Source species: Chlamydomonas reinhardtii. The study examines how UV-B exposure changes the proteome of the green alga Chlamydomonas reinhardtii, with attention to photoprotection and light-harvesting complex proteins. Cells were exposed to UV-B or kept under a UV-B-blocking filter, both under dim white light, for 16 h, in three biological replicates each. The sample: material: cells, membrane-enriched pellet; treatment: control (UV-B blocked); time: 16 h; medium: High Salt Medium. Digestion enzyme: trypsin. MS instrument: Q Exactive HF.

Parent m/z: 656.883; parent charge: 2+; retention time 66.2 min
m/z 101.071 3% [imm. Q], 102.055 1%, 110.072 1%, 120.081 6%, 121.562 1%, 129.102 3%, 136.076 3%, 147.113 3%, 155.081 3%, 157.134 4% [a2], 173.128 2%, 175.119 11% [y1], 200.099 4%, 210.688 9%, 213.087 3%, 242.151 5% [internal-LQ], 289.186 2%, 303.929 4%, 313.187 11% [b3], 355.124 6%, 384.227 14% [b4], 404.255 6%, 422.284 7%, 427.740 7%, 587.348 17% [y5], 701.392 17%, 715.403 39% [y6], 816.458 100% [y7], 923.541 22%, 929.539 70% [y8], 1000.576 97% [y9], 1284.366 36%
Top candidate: ALQALTQALLDR
Probability correct: 99%
Modifications: none; Monoisotopic mass: 1311.7510 Da; Share of listed intensity explained: 72%; Bond coverage: 6 of 11; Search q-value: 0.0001; Observed mass: 1311.751 Da; Order taken from the database: A1-Q3, A8-D11